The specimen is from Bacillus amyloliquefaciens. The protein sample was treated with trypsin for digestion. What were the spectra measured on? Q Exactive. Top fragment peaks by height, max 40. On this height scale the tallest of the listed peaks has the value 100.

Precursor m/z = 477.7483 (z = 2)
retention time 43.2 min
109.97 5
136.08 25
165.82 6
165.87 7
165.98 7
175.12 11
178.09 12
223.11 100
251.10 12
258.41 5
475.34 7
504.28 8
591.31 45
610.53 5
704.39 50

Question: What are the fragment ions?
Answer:
mz,ion
175.12,y1+ +R
504.28,y4+ +SIE
591.31,y5+ +S
704.39,y6+ +L
251.10,b2+ +SY
223.11,a2+
136.08,imm(Y)

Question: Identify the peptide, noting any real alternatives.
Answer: {"SYLSSIER": 0.99}

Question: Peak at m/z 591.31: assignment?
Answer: m/z 591.31 is y5+: the last 5 residues (SSIER), charge 1+.

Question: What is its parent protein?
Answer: HTH-type transcriptional regulator SinR (BKP66_13180, A0AAP7N5V5), residues 31 to 38; number of other genes with the same peptide: 1.